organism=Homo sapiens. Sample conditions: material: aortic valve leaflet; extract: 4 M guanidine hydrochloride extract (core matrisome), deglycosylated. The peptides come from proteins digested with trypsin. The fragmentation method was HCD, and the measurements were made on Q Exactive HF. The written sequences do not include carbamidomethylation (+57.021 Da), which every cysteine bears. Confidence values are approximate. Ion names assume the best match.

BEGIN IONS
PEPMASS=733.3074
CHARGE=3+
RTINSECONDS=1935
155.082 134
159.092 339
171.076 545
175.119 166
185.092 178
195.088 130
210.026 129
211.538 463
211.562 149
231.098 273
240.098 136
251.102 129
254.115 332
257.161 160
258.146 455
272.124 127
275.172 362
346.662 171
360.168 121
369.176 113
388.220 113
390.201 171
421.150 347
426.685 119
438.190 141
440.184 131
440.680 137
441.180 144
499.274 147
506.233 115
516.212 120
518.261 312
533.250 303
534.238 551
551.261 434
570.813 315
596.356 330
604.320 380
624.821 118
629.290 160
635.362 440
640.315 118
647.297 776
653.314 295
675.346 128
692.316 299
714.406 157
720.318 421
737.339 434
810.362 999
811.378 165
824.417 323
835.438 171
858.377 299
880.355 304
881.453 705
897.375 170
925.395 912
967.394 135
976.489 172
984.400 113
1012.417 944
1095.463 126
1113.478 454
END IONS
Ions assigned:
275.172,y2
390.201,y3
518.261,y4
647.297,y5
810.362,y6
925.395,y7
1012.417,y8
1113.478,y9
551.261,b5
737.339,b6
369.176,b6++
897.375,b7
984.400,b8
257.161,y2-H2O
258.146,y2-NH3
629.290,y5-H2O
1095.463,y9-H2O
421.150,b4-NH3
533.250,b5-H2O
534.238,b5-NH3
720.318,b6-NH3
360.168,b6-H2O++
880.355,b7-NH3
440.184,b7-H2O++
440.680,b7-NH3++
967.394,b8-NH3
195.088,int. GH
159.092,imm(W)
441.180,b7-NH3++ isotope
Proposed sequence: QDGHLWCSTTSN[Deamidated]YEQDQK
Assignment confidence: secure
PTMs: deamidation on N12; Formula: C91H132N26O36S; Matched intensity: 56%; Bonds covered: 12 of 17; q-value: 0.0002; Protein match: Fibronectin (FN1, P02751)